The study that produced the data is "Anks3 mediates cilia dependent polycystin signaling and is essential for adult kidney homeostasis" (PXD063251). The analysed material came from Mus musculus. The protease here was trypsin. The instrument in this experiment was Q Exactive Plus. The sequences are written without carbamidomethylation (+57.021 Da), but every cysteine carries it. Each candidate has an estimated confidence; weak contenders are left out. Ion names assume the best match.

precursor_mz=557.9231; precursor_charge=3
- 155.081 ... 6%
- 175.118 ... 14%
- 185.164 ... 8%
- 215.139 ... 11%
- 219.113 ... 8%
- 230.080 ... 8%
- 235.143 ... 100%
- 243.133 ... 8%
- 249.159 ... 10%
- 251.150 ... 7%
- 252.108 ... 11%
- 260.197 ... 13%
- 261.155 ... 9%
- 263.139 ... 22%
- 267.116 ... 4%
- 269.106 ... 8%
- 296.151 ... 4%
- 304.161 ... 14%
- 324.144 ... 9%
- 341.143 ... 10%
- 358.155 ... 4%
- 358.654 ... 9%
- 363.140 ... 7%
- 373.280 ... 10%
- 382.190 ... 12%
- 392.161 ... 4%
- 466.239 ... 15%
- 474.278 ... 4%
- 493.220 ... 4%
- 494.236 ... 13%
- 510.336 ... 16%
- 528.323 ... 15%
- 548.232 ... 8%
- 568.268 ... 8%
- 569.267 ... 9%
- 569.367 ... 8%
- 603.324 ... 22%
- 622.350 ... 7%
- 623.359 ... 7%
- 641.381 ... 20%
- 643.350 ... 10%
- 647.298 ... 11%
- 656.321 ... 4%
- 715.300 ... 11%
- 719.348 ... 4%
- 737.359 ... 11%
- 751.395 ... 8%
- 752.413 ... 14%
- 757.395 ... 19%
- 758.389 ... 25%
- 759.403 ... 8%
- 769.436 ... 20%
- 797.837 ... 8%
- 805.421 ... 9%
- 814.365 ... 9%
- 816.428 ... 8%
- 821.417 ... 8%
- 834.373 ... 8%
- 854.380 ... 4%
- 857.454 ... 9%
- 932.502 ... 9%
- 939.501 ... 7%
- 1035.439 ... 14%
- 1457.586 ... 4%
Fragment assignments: 175.118 -> y(1), 252.108 -> b(2), 474.278 -> y(3), 603.324 -> y(4), 759.403 -> y(6), 816.428 -> y(7)
Call: HNMVDDGSGGVEIWR
Match confidence: 75%
Observed mass: 1670.747 Da